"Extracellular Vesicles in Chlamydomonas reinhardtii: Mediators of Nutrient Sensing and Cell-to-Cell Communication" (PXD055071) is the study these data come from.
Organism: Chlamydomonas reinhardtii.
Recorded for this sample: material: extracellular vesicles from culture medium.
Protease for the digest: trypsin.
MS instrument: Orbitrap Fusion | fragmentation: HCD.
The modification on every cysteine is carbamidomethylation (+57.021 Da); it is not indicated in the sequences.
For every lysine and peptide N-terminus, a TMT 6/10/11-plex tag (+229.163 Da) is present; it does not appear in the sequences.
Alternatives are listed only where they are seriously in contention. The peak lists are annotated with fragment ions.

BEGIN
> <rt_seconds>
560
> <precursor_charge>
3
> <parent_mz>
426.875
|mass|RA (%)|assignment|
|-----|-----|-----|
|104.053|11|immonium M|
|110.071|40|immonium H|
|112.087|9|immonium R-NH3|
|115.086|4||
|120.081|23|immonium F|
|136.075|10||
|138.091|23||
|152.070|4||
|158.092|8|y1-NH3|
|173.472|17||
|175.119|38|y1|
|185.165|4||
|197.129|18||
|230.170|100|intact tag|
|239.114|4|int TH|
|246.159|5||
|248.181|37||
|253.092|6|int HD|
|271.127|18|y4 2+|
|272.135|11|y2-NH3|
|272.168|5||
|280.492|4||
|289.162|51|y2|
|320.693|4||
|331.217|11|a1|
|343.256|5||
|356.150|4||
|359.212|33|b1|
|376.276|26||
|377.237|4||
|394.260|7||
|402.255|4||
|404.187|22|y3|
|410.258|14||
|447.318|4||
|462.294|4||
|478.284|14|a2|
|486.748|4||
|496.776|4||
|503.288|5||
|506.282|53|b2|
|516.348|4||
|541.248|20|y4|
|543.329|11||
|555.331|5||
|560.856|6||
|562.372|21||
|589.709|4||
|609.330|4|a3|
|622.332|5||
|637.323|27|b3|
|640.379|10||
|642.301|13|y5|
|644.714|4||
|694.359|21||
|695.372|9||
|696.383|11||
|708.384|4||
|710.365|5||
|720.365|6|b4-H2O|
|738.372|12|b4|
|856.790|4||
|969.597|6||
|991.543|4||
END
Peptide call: EFMTHDNR - 0.99
Modifications: only the fixed ones
Theoretical neutral mass: 1277.6026 Da
Intensity explained: 60%
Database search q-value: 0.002
Protein match: Acyl-coenzyme A oxidase (CHLRE_16g687350v5, A0A2K3CUM5)
Protein positions: 38-45
Species: Chlamydomonas reinhardtii